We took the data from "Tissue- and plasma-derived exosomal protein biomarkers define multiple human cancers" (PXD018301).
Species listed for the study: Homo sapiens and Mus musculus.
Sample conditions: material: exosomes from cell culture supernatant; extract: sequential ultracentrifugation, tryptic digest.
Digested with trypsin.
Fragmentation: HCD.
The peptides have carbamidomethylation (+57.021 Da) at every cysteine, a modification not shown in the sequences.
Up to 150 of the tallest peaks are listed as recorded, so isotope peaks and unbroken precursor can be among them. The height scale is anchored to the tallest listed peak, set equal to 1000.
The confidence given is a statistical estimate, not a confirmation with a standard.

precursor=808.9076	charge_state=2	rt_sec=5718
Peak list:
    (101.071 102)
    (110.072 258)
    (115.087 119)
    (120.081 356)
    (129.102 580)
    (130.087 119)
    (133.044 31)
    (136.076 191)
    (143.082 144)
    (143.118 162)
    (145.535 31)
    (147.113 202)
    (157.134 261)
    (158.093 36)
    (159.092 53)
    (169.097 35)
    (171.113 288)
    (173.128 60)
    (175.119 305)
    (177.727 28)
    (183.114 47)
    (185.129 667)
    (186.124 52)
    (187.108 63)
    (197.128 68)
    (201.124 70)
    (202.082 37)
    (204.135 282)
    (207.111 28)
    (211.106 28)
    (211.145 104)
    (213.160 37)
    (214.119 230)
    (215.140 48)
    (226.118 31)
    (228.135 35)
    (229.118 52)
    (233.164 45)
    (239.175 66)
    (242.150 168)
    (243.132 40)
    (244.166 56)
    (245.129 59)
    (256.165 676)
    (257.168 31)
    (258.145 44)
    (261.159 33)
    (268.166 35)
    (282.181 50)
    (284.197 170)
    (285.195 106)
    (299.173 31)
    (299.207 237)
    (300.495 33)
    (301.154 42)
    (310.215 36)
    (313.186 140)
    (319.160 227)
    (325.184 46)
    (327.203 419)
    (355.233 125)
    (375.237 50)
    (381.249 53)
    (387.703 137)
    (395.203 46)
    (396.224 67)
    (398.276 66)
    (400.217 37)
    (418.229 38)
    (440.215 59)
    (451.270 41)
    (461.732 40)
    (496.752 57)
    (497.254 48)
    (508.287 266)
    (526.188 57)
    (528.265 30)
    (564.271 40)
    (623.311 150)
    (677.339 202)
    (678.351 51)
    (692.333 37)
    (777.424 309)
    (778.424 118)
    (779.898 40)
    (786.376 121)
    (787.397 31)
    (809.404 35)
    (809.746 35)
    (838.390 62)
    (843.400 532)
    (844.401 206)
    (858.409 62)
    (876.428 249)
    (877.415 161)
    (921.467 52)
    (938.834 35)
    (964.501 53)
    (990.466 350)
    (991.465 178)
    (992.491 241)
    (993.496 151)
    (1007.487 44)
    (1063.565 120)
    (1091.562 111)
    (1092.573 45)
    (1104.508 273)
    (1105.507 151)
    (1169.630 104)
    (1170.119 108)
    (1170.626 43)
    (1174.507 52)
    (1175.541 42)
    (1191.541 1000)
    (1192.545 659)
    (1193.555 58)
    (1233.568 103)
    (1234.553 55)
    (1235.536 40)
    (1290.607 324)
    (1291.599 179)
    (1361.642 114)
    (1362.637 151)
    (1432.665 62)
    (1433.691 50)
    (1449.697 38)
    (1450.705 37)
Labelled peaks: none
Potential peptides: not identified